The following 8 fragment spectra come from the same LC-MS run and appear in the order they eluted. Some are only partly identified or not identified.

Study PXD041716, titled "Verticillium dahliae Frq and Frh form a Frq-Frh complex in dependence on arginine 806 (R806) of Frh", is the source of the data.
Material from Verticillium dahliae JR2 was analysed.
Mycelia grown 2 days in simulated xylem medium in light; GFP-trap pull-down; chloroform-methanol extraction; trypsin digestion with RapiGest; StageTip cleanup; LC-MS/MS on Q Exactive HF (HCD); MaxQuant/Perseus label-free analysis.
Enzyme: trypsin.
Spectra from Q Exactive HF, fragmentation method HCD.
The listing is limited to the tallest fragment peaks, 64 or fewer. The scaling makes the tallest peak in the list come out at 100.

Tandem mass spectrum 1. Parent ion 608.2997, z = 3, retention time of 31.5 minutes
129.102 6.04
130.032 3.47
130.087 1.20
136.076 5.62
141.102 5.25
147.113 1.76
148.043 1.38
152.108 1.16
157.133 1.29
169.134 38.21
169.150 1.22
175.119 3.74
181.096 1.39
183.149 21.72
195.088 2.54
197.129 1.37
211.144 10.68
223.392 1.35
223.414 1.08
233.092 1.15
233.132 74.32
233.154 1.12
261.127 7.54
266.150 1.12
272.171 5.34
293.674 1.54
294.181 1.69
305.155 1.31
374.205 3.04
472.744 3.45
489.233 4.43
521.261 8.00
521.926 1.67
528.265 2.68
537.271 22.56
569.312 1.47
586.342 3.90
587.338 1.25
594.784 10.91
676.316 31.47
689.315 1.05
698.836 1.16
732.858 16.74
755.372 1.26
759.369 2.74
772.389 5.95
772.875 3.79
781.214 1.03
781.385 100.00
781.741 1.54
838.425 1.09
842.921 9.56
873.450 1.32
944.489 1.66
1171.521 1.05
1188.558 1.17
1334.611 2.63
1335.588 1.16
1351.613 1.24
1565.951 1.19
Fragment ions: 781.39: y14^2+; 233.13: a2; 676.32: y12^2+; 537.27: y10^2+; 183.15: int(LP-28); 732.86: y13^2+; 594.78: y11^2+; 211.14: int(LP); 521.26: y14^3+; 261.13: b2; 136.08: imm. Y; 272.17: y2; 489.23: int(PLYD); 586.34: y5; 772.88: y14-17^2+; 175.12: y1; 472.74: y9^2+; 374.21: int(PLY); 528.27: y10-18^2+; 1334.61: y12-17; 294.18: b3-64; 944.49: y9; 293.67: y5^2+; 569.31: y5-17; 197.13: b2-64; 873.45: y8; 755.37: y7-17; 1351.61: y12; 1188.56: y11; 1171.52: y11-17; 689.32: int(PLYDEA)
Likeliest peptide: M(ox)LPLYDEATGEGTRPR picked at isotope +1
Probability: 99%
Close rivals: none found
Explained intensity: 78%; Backbone bonds with an ion: 10 of 15; Observed mass: 1821.877 Da (M+1 peak)

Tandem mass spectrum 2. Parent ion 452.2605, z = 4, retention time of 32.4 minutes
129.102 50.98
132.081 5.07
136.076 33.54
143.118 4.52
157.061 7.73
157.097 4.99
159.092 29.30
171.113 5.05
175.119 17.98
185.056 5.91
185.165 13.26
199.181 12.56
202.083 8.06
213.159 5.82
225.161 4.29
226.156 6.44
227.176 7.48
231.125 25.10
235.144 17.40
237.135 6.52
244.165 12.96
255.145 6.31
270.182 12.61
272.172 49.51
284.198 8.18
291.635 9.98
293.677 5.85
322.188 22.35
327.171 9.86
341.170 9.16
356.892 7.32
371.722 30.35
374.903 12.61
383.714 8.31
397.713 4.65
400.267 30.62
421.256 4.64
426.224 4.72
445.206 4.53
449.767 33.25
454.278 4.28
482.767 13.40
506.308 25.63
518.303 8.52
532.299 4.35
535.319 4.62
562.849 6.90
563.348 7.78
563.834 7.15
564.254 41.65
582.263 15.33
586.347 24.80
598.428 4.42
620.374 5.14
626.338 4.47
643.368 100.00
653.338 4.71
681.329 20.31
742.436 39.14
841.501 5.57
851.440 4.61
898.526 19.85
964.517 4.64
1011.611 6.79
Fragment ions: 643.37: y5; 129.10: int(GV-28); 272.17: y2; 564.25: b5-18; 742.44: y6; 449.77: y8^2+; 400.27: y3; 371.72: y6^2+; 159.09: imm. W; 506.31: y9^2+; 586.35: y4; 322.19: y5^2+; 681.33: b6; 898.53: y8; 175.12: y1; 582.26: b5; 482.77: b9^2+; 185.17: int(VI-28); 270.18: int(LGV); 199.18: int(IL-28); 291.64: b5^2+; 341.17: b6^2+; 284.20: int(ILG); 202.08: b2; 563.35: y10^2+ isotope; 227.18: int(IL); 562.85: y10^2+; 1011.61: y9; 237.14: int(HV); 226.16: int(KP); 255.15: y2-17; 185.06: b2-17; 293.68: y4^2+; 213.16: int(VI); 841.50: y7; 171.11: int(LG); 157.10: int(GV); 653.34: a6; 397.71: b7^2+; 964.52: b9; 421.26: y7^2+; 535.32: y14^3+; 445.21: b4; 143.12: int(LG-28); 626.34: y5-17; 532.30: b10^2+; 454.28: y12^3+
Likeliest peptide: SNDKHVILGVVGWKPR picked at isotope +1
Probability: 99%
Close rivals: none found
Explained intensity: 81%; Backbone bonds with an ion: 13 of 15; Observed mass: 1805.013 Da (M+1 peak)

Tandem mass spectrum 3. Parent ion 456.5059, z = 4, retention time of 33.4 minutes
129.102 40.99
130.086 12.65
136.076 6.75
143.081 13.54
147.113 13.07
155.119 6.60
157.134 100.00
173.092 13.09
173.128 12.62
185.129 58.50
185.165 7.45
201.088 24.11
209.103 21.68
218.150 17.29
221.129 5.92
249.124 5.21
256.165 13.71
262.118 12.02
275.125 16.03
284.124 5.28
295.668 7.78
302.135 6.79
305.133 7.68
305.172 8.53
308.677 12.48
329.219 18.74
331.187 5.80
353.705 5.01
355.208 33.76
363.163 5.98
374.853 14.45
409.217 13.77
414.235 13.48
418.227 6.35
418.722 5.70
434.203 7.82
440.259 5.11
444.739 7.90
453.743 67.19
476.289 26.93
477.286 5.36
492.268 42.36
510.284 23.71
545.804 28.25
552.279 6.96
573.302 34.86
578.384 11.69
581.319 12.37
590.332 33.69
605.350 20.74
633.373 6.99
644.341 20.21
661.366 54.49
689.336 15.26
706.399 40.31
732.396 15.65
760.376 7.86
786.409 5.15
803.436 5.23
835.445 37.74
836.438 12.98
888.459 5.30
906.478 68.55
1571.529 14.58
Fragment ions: 157.13: int(AI-28); 906.48: y8; 453.74: y8^2+; 185.13: int(AI); 661.37: b6; 492.27: y4; 129.10: y1-18; 706.40: y6; 835.45: y7; 573.30: b5-17; 355.21: y3; 590.33: b5; 545.80: y10^2+; 476.29: b4; 201.09: int(AE); 510.28: y9^2+; 209.10: int(HA); 605.35: y5; 644.34: b6-17; 329.22: b3; 218.15: y2; 275.13: int(HH); 732.40: b7; 409.22: y7-18^2+; 256.17: int(AAI); 143.08: int(AA); 173.09: int(AE-28); 147.11: y1; 130.09: y1-17; 581.32: y11^2+; 262.12: int(FN); 444.74: y8-18^2+; 434.20: int(TFNA); 295.67: b5^2+; 633.37: a6; 302.14: int(AET); 418.23: y7^2+; 363.16: int(TFN); 221.13: int(TF-28); 331.19: b6^2+; 888.46: y8-18; 284.12: int(AET-18); 803.44: b8; 249.12: int(TF); 786.41: b8-17; 353.71: y6^2+
Likeliest peptide: KVTFNAAAIAETIHHAK picked at isotope +1
Probability: 99%
Close rivals: none found
Explained intensity: 86%; Backbone bonds with an ion: 14 of 16; Observed mass: 1821.994 Da (M+1 peak)

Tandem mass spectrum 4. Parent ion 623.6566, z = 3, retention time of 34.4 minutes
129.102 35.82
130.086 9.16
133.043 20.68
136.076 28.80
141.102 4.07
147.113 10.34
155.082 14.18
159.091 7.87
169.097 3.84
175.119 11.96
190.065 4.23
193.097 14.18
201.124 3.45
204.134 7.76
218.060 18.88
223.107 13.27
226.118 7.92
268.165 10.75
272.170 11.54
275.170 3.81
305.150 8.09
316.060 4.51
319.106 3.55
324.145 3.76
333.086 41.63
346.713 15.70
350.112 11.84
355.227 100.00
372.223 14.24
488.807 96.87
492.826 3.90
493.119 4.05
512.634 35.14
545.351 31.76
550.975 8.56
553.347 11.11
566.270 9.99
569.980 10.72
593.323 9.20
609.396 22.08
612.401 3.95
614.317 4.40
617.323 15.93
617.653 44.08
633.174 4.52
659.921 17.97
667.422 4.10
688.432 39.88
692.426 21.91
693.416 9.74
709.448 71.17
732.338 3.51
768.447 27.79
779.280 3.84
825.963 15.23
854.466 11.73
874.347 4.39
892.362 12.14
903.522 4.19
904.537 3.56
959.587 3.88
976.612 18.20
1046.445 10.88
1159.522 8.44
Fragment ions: 355.23: y6^2+; 488.81: y9^2+; 709.45: y6; 617.65: precursor-17^3+; 333.09: b3; 688.43: y13^2+; 512.63: y14^3+; 545.35: y10^2+; 768.45: y14^2+; 609.40: y11^2+; 692.43: y6-17; 133.04: a1; 218.06: b2; 976.61: y9; 659.92: y12^2+; 617.32: precursor-18^3+; 346.71: y6-17^2+; 825.96: y15^2+; 155.08: int(PG); 892.36: b8; 175.12: y1; 854.47: y16^2+; 272.17: y2; 1046.45: b10; 268.17: int(LPG); 569.98: y16^3+; 550.98: y15^3+; 1159.52: b11; 633.17: b6-18; 874.35: b8-18; 190.07: a2; 141.10: int(PA-28); 493.12: b4; 612.40: y5; 959.59: y9-17; 169.10: int(PA); 779.28: b7; 319.11: int(C(cam)GT)
Likeliest peptide: C(cam)GDC(cam)GTKLPGIPALRPR picked at isotope +1
Probability: 99%
Close rivals: none found
Explained intensity: 76%; Backbone bonds with an ion: 13 of 16; Protein: 60S ribosomal protein L34-B (BJF96_g1896, A0A2J8EGU0); Taxon: Verticillium dahliae; Observed mass: 1867.948 Da (M+1 peak)

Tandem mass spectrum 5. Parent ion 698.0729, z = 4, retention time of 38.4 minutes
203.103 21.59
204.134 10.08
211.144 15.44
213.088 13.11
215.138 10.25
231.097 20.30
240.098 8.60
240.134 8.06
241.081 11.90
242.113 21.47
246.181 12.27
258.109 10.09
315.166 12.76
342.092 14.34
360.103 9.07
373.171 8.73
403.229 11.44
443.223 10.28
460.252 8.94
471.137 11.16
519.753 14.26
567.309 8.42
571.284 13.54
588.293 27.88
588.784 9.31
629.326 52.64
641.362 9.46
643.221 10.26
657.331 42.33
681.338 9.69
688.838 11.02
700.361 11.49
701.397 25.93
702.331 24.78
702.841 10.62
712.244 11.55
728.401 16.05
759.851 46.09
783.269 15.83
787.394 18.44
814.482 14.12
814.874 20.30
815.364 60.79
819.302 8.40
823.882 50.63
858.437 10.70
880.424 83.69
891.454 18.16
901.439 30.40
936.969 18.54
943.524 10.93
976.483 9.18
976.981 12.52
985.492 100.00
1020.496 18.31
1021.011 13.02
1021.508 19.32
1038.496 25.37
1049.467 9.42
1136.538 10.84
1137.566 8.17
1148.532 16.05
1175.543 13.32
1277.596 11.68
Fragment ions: 985.49: y17^2+; 880.42: y15^2+; 815.36: y14-17^2+; 629.33: y5; 823.88: y14^2+; 759.85: y13^2+; 657.33: y17^3+; 901.44: y8; 1038.50: y9; 203.10: int(TE-28); 242.11: b3-18; 231.10: int(TE); 814.87: y14-18^2+; 1021.51: y18^2+ isotope; 936.97: y16^2+; 787.39: y7; 1020.50: y9-18; 211.14: int(PL); 342.09: int(EDD-18); 519.75: y9^2+; 213.09: int(TE-18); 1021.01: y18^2+; 315.17: y5^2+; 976.98: y17-17^2+; 700.36: y6; 403.23: y3; 976.48: y17-18^2+; 360.10: int(EDD); 819.30: b8
Likeliest peptide: ASTEEDDAPLLQDVEHHNSAPEVER picked at isotope +1
Probability: 99%
Close rivals: none found
Explained intensity: 64%; Backbone bonds with an ion: 12 of 24; Protein: V-type proton ATPase subunit a (BJF96_g319, A0A2J8CI87); Taxon: Verticillium dahliae; Observed mass: 2788.262 Da (M+1 peak)

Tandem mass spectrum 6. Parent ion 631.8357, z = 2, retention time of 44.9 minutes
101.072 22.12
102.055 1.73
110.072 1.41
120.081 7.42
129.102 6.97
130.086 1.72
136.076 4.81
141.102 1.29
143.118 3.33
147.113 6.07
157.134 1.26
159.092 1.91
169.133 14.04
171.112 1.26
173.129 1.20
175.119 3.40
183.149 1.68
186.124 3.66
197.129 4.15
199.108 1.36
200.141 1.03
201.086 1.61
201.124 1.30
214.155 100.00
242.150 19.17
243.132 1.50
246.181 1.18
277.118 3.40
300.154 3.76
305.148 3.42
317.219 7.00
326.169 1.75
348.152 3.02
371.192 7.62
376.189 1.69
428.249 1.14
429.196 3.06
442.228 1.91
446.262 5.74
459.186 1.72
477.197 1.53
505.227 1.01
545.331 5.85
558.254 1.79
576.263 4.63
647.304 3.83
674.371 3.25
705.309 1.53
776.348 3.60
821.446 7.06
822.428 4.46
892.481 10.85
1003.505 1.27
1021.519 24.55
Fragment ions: 214.16: a2; 1021.52: y9; 101.07: a1; 242.15: b2; 892.48: y8; 371.19: b3; 120.08: imm. F; 821.45: y7; 317.22: y3; 129.10: y1-18; 147.11: y1; 545.33: y5; 446.26: y4; 300.15: int(VEA); 277.12: int(FE); 143.12: int(AV-28); 674.37: y6; 429.20: int(EVEA); 442.23: b4; 102.06: imm. E; 130.09: y1-17; 376.19: int(FEV); 201.09: int(EA); 477.20: int(EAFE); 243.13: int(IE); 1003.51: y9-18; 171.11: int(AV); 246.18: y2; 428.25: y4-18; 505.23: int(FEVE)
Likeliest peptide: (cam)-AIEAFEVEAVK
Probability: 65%
Close rivals: something unlisted (confidence 35%)
Observed mass: 1261.657 Da

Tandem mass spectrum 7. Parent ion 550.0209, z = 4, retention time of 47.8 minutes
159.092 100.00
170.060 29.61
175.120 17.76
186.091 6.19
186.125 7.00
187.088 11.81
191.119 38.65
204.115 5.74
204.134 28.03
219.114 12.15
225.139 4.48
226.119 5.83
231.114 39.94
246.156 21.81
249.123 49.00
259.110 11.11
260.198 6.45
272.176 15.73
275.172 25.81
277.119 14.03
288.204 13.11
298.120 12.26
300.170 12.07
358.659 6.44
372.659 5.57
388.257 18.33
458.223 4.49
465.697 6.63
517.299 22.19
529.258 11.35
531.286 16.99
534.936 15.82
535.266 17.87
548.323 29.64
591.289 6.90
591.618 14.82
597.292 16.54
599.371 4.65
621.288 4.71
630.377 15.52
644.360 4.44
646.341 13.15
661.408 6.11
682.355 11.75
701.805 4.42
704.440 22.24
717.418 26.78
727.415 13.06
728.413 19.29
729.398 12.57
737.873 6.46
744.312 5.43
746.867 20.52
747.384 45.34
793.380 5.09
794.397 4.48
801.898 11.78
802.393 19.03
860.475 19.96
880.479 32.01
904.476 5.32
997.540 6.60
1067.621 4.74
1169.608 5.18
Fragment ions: 159.09: imm. W; 249.12: a2; 747.38: y7; 204.13: y2; 275.17: y3; 517.30: y5; 746.87: y14^2+; 860.48: y8; 802.39: y15-17^2+; 388.26: y4; 272.18: int(LW-28); 277.12: b2; 646.34: y6; 300.17: int(LW); 801.90: y15-18^2+; 682.36: y13^2+; 259.11: b2-18; 186.13: y2-18; 997.54: y9; 737.87: y14-18^2+; 1169.61: y11
Likeliest peptide: EFLWQEGHTAHLTEELAGK picked at isotope +1
Probability: 60%
Close rivals: EFLWQ(deam)EGHTAHLTEELAGK (confidence 35%)
Deamidation and a 13C precursor both add about 1 Da.
Protein: proline--tRNA ligase (BJF96_g3605, A0A2J8F529); Taxon: Verticillium dahliae; Observed mass: 2196.054 Da (M+1 peak)

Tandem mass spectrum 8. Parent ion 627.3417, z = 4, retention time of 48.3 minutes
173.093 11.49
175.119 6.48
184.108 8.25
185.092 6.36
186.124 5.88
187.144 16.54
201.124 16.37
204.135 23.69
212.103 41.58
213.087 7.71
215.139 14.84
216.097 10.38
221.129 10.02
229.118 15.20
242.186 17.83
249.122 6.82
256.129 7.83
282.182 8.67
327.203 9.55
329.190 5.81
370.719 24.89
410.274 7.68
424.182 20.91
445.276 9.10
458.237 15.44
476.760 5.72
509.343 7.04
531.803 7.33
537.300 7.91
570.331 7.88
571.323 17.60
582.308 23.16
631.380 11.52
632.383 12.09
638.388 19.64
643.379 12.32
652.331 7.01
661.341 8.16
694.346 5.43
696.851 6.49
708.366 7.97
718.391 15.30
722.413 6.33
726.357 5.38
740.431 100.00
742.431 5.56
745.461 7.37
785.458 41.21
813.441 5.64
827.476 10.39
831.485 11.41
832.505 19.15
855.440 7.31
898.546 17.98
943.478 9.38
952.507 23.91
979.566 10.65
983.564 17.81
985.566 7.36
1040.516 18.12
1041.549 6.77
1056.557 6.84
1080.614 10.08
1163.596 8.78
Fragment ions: 740.43: y7; 212.10: int(PN); 785.46: b7; 370.72: y7^2+; 952.51: y9; 204.14: y2; 582.31: y11^2+; 424.18: int(PNPD); 638.39: b6; 898.55: b8; 201.12: int(LS); 229.12: int(VE); 643.38: y6; 216.10: int(SQ); 1163.60: y11; 282.18: int(PAI); 184.11: int(PN-28); 661.34: y13^2+; 537.30: int(PPVKD); 256.13: int(GTP); 213.09: int(PD); 410.27: b4; 985.57: b9; 509.34: b5; 652.33: y13-18^2+; 696.85: y14^2+; 185.09: int(PD-28); 722.41: y7-18; 186.12: y2-18; 476.76: y9^2+
Likeliest peptide: KPAIVEFLSQAGTPNPDPPVKDGK picked at isotope +1
Probability: 98%
Close rivals: none found
Explained intensity: 58%; Backbone bonds with an ion: 13 of 23; Protein: protein disulfide-isomerase (BJF96_g9513, A0A2J8DXY0); Taxon: Verticillium dahliae; Observed mass: 2505.338 Da (M+1 peak)